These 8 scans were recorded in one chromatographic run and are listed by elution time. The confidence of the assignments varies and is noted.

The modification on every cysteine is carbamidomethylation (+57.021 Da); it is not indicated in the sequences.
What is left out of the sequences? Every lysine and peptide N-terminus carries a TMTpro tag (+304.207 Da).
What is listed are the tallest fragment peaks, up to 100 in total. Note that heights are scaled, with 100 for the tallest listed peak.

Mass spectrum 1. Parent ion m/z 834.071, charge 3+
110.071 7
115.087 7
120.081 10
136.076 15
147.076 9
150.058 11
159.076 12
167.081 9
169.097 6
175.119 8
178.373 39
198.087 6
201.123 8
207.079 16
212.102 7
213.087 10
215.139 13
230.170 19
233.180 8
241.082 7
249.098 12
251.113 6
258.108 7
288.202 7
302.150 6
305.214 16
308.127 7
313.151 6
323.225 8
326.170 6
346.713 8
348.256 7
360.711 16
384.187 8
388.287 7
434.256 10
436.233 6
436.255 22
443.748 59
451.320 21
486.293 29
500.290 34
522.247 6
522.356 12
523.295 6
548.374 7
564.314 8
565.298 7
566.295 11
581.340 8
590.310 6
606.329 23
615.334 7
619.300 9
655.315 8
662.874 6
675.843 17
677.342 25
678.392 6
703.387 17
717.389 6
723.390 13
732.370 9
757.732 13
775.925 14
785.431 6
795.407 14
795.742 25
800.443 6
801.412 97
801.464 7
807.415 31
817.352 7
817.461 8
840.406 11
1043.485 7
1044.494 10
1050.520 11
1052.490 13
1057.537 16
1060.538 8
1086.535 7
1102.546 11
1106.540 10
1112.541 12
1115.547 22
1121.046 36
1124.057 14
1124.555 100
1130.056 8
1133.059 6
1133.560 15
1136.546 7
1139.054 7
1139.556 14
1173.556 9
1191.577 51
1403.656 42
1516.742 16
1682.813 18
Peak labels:
801.412 → parent-98^3
443.748 → b5-98^2
1191.577 → y12
1403.656 → y14
500.290 → b6-98^2
606.329 → b8-98^2
436.255 → b1
1682.813 → y17-98
703.387 → b3-17
305.214 → whole tag
1516.742 → y15
360.711 → b3^2
207.079 → y2
1139.556 → b18-17^2 iso1
150.058 → y1
1173.556 → y12-18
564.314 → b2
817.461 → b4
384.187 → int. PNTA
655.315 → b8^2
1139.054 → b18-17^2
308.127 → y3
817.352 → y9-18
313.151 → int. PNT
800.443 → b4-17
662.874 → b9-98^2
326.170 → int. LPD
Putative IDs:
  MQRPS[Phospho]LPDLSRPNTASGTGM (99%)
Elemental formula: C94[13C]7H172N29[15N]2O36PS2; Theoretical neutral mass: 2499.1936 Da; From protein: WAS/WASL-interacting protein family member 2 (Wipf2, Q6PEV3); Cleavage: one end was not made by the enzyme; Residues whose order the peaks leave open: P7-D8, L9-G17

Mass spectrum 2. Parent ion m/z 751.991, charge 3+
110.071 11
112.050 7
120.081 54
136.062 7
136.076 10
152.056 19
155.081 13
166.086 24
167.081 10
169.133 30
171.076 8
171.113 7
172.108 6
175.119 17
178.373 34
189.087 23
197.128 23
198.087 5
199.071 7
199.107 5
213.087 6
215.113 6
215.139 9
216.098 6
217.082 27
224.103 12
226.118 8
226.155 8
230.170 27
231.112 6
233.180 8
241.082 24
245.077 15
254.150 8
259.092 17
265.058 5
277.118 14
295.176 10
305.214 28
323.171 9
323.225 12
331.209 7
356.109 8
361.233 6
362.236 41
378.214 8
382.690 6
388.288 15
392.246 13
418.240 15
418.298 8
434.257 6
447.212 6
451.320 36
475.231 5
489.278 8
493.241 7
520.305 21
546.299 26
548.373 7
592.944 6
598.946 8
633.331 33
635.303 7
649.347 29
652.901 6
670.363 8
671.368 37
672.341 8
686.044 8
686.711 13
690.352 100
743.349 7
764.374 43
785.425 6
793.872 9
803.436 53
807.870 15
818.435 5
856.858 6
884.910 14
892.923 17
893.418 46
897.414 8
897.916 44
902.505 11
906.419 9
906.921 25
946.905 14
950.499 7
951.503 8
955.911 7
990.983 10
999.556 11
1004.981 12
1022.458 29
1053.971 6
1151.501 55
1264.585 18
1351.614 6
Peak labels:
1151.501 → b7
120.081 → immonium F
893.418 → b5
764.374 → b4
649.347 → b3
1022.458 → b6
305.214 → whole tag
166.086 → y1
520.305 → b2
1264.585 → b8
277.118 → y2-18
392.246 → b1
254.150 → int. PGV
635.303 → y6
1351.614 → b9
Putative IDs:
  SQEDEEEISTS[Phospho]PGVSEF (85%)
  SQEDEEEIST[Phospho]SPGVSEF (5%)
These differ only in where the modification sits.
Elemental formula: C85[13C]7H142N19[15N]2O42P; Theoretical neutral mass: 2252.9534 Da; From protein: Synapse-associated protein 1 (Syap1, Q9D5V6); Cleavage: one end was not made by the enzyme; Residues whose order the peaks leave open: T10-S11, P12-E16

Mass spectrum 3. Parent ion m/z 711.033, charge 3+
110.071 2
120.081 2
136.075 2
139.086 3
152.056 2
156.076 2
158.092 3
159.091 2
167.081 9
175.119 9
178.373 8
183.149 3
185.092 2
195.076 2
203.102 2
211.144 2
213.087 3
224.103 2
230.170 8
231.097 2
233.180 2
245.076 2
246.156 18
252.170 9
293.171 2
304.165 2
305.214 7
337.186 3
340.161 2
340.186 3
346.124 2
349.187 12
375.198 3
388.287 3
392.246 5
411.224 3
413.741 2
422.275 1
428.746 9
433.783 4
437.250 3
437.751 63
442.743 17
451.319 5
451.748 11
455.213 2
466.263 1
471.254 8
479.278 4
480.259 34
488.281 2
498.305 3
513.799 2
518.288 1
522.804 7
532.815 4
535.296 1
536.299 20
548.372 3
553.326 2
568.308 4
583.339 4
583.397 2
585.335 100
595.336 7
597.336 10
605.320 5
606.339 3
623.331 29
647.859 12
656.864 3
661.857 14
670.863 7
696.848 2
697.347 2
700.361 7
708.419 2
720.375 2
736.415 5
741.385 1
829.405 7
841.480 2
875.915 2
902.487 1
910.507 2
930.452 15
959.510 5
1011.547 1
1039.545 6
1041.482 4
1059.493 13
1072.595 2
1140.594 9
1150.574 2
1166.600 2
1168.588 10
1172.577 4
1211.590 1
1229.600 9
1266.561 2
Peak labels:
585.335 → y5
623.331 → b4
536.299 → b3
246.156 → y2
930.452 → y8
1059.493 → y9
167.081 → int. S[Dehydrated]P
175.119 → y1
1229.600 → y11
471.254 → y4-17
305.214 → whole tag
700.361 → y6
595.336 → a4
829.405 → y7
959.510 → b8
736.415 → b5
605.320 → b4-18
392.246 → b1
568.308 → y5-17
1041.482 → y9-18
1172.577 → y10
479.278 → b2
375.198 → y3
340.186 → int. PLE
337.186 → int. LS[Dehydrated]PG
411.224 → int. PLEA
183.149 → int. PL-28
139.086 → int. S[Dehydrated]P-28
213.087 → int. DP
158.092 → y1-17
224.103 → int. S[Dehydrated]PG
346.124 → int. TED
293.171 → y5^2
231.097 → int. ET
211.144 → int. PL
245.076 → int. ED
708.419 → a5
1072.595 → b9
185.092 → int. DP-28
488.281 → y4
203.102 → int. ET-28
455.213 → int. EDPL
1211.590 → y11-18
902.487 → b7
518.288 → b3-18
Putative IDs:
  SSGSLS[Dehydrated]PGLETEDPLEAR (85%)
  something unlisted (15%)
Elemental formula: C84[13C]7H148N22[15N]2O34; Theoretical neutral mass: 2130.0765 Da; From protein: 182 kDa tankyrase-1-binding protein (Tnks1bp1, P58871); Residues whose order the peaks leave open: S6-P7

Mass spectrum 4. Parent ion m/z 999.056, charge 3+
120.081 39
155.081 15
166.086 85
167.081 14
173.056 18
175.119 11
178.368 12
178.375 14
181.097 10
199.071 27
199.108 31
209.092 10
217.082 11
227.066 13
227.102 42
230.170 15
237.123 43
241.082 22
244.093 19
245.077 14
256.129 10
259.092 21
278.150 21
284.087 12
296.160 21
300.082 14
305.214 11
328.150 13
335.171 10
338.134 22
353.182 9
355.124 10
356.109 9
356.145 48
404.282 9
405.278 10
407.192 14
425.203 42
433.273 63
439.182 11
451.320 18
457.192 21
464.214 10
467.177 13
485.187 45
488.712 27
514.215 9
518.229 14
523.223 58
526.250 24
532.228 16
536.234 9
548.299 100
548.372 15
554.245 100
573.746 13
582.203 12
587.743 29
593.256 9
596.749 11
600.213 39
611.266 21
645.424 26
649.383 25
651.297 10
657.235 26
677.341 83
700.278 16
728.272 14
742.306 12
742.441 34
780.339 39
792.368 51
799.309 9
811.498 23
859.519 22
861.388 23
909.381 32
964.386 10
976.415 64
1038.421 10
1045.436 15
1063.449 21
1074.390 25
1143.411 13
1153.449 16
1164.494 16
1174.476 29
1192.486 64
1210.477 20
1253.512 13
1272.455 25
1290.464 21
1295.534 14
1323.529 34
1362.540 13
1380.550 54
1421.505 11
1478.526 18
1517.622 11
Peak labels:
554.245 → int. PPTEE
548.299 → b2
166.086 → y1
677.341 → b3
976.415 → b6-98
1192.486 → b8-98
433.273 → b1
1380.550 → b10-98
792.368 → b4
356.145 → int. EEP
485.187 → int. EEPE
237.123 → y2
425.203 → int. PPTE
600.213 → int. PEEED
120.081 → immonium F
1323.529 → y12
657.235 → int. PEEEDG
1272.455 → b8-18
1074.390 → b6
861.388 → b5-98
338.134 → int. EEP-18
457.192 → int. PTEE
1290.464 → b8
278.150 → int. PPT-18
296.160 → int. PPT
1063.449 → b7-98
244.093 → int. DGA
1478.526 → b10
1143.411 → b7-18
328.150 → int. PTE
1421.505 → b9
305.214 → whole tag
1517.622 → y14
964.386 → y9
405.278 → a1
651.297 → int. PPTEEP
353.182 → int. GPPT
Putative IDs:
  QDEDS[Phospho]DSEMGPPTEEPEEEDGAAF (99%)
Elemental formula: C113[13C]7H177N26[15N]2O57PS; Theoretical neutral mass: 2994.1446 Da; From protein: Matrix-remodeling-associated protein 7 (Mxra7, Q9CZH7); Cleavage: one end was not made by the enzyme; Residues whose order the peaks leave open: S5-D6, S7-E8, T13-E15, P16-A22

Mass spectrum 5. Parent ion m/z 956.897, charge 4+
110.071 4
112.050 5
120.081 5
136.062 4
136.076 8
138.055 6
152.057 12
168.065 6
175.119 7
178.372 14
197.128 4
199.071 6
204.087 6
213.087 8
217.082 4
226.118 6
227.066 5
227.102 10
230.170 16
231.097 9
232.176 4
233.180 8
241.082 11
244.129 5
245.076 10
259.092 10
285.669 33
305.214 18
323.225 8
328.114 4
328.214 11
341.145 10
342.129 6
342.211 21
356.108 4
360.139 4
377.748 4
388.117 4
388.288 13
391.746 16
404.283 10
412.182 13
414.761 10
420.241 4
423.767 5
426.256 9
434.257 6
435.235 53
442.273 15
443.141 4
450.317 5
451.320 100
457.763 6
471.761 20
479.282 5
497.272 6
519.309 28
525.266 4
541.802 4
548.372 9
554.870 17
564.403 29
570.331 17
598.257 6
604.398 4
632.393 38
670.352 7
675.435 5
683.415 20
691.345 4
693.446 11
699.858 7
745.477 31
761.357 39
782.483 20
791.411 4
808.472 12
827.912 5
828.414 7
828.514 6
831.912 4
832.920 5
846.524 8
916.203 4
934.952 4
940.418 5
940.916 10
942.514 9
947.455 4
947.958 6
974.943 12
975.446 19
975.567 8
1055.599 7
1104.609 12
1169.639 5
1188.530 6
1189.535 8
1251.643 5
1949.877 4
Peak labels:
451.320 → y1
285.669 → b2^2
564.403 → y2
342.211 → b3^2
683.415 → b3
782.483 → b4
471.761 → b5^2
305.214 → whole tag
570.331 → b2
391.746 → b4^2
442.273 → b1
808.472 → y4
693.446 → y3
942.514 → b5
699.858 → b9^2
1055.599 → b6
675.435 → y3-18
1169.639 → b7
110.071 → immonium H
525.266 → y6-17^2
691.345 → b9-17^2
Putative IDs:
  HQIVCINNDLS[Phospho]EEES[Phospho]DDES[Phospho]EEDEIK (80%)
  something unlisted (20%)

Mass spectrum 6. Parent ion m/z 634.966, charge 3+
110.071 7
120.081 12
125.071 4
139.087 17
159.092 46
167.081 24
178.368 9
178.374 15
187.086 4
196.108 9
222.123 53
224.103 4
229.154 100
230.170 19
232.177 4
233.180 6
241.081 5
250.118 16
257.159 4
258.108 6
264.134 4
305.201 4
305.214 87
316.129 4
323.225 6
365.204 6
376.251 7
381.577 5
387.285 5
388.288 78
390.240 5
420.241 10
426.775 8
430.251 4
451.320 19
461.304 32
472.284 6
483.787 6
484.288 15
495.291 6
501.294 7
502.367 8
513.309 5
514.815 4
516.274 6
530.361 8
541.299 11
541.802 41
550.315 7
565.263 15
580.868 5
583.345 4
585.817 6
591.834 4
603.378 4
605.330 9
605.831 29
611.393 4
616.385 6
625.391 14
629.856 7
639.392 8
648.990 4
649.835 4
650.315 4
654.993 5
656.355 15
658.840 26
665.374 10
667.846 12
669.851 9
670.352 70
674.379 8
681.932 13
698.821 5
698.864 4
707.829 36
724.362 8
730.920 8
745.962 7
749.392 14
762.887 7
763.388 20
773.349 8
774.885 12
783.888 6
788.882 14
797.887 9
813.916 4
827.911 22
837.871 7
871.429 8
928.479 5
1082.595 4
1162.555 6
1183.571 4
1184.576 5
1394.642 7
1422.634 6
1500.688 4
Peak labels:
229.154 → y2
305.214 → whole tag
707.829 → b10^2
658.840 → b10-98^2
565.263 → b7^2
788.882 → b12-98^2
773.349 → b11^2
724.362 → b11-98^2
837.871 → b12^2
516.274 → b7-98^2
698.821 → b10-18^2
650.315 → b9^2
430.251 → b5-98^2
Putative IDs:
  TLDRS[Phospho]GDLGDMEPL (65%)
  T[Phospho]LDRSGDLGDMEPL (15%)
  something unlisted (20%)
These differ only in where the modification sits.

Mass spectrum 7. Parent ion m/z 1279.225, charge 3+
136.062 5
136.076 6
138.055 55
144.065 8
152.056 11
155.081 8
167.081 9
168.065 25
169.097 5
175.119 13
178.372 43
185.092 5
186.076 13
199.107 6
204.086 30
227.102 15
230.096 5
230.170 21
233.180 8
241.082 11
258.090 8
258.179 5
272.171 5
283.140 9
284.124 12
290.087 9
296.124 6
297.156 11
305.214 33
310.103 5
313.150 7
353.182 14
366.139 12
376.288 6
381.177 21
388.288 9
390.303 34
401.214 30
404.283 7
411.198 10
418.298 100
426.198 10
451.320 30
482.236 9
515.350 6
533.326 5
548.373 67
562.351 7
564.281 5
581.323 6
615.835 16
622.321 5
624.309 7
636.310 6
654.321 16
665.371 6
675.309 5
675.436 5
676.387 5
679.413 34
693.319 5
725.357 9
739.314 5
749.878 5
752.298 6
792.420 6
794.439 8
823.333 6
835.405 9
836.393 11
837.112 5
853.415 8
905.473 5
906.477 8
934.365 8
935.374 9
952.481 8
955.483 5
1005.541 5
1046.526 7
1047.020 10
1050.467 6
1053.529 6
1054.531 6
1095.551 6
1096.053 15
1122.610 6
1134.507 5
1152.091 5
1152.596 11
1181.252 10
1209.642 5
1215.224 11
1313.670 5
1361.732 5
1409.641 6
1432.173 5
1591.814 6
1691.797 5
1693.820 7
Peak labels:
418.298 → b1
548.373 → y2
679.413 → y3
390.303 → a1
305.214 → whole tag
451.320 → y1
615.835 → b8-98^2
906.477 → b5
794.439 → y4
136.076 → immonium Y
665.371 → b9-98^2
1122.610 → y7
581.323 → b7^2
905.473 → y5-17
1005.541 → b6
1209.642 → y8
749.878 → b10^2
676.387 → b3
Putative IDs:
  LEETEVRS[Phospho]VAS[Phospho]NQS[Phospho]EMEYSSLQDMPK (45%)
  LEETEVRS[Phospho]VASNQS[Phospho]EMEY[Phospho]SSLQDMPK (20%)
  LEETEVRS[Phospho]VAS[Phospho]NQSEMEY[Phospho]SSLQDMPK (15%)
  LEETEVRS[Phospho]VASNQS[Phospho]EMEYS[Phospho]SLQDMPK (5%)
These differ only in where the modification sits.
From protein: Cell cycle and apoptosis regulator protein 2 (Ccar2, Q8VDP4)

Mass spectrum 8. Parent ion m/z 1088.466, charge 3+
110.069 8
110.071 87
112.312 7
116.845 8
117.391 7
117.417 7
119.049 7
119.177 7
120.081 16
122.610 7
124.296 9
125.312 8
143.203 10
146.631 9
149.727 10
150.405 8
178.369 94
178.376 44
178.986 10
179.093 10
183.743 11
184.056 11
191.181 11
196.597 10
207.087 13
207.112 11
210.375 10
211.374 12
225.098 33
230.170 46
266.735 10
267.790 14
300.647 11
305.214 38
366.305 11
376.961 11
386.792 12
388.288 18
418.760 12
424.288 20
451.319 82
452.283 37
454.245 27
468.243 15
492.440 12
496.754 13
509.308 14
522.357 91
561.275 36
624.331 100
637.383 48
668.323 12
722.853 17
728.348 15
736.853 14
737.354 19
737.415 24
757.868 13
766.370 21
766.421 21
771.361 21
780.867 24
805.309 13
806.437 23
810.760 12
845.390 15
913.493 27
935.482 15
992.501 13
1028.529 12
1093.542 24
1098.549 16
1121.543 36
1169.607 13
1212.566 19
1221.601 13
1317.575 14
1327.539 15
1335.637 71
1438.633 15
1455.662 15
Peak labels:
624.331 → b3
522.357 → y2
110.071 → immonium H
451.319 → y1
1335.637 → b10-98
637.383 → y3
305.214 → whole tag
452.283 → b1
1121.543 → b8-98
225.098 → int. HS
913.493 → y5
737.415 → b4
806.437 → b5-98
766.421 → y4
424.288 → a1
1212.566 → y8-98
737.354 → b11-98^2 iso1
120.081 → immonium F
935.482 → b6-98
509.308 → b2
736.853 → b11-98^2
992.501 → b7-98
207.087 → int. HS-18
1028.529 → y6
Putative IDs:
  FGDIS[Phospho]EGEVDHSFFDS[Phospho]DFEDAK selected as M+2 (90%)
  FGDIS[Phospho]EGEVDHS[Phospho]FFDSDFEDAK selected as M+2 (10%)
These differ only in where the modification sits.
Elemental formula: C126[13C]14H201N27[15N]4O54P2; Theoretical neutral mass: 3260.3761 Da; From protein: Cilia- and flagella-associated protein 97 (Cfap97, Q6ZPR1); Residues whose order the peaks leave open: S5-S16

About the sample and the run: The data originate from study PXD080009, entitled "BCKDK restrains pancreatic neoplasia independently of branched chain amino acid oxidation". The biological material was derived from Mus musculus. Recorded for this sample: material: pancreas tissue; extract: phosphopeptide enrichment (Fe-NTA). The peptides come from proteins digested with trypsin. MS2 spectra: HCD, acquired on Orbitrap Fusion Lumos.